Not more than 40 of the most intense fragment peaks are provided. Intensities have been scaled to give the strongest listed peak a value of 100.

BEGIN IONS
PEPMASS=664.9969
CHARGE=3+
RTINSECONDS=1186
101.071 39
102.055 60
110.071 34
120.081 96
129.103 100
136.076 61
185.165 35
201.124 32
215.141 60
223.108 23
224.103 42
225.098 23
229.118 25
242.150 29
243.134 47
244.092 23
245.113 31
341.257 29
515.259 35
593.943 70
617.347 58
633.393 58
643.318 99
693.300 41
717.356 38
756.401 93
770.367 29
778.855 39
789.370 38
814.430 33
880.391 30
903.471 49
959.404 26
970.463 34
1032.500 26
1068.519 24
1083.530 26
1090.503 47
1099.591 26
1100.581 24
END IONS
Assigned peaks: [(101.07, "Imm-Q"), (102.06, "Imm-E"), (120.08, "Imm-F"), (245.11, "y(2)"), (341.26, "b(3)"), (515.26, "y(5)"), (643.32, "y(6)"), (756.40, "y(7)"), (814.43, "b(7)"), (903.47, "y(8)"), (1032.50, "y(9)"), (1090.50, "b(9)")]
Assignment: KLVSQEEM(ox)EFIQRGGPE
Estimated probability: 0.99
Also possible: none found
Molecular formula: C85H137N23O30S | Calculated mass: 1991.9622 Da | Explained intensity: 37% | Backbone bonds with an ion: 8 of 16 | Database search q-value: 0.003 | Protein: Alpha-ketoglutarate dehydrogenase component 4 (KGD4, P82909) | Organism: Homo sapiens | Precursor neutral mass: 1991.969 Da | Residues the ladder does not order: K1-V3, S4-E7, R13-G15, P16-E17

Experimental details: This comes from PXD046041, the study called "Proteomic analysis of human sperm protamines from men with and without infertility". The analysed material came from Homo sapiens. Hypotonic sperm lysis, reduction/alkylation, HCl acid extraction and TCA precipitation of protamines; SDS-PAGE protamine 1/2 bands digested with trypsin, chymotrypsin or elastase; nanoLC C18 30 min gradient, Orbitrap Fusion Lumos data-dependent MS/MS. The peptides come from proteins digested with trypsin. What were the spectra measured on? Orbitrap Fusion Lumos.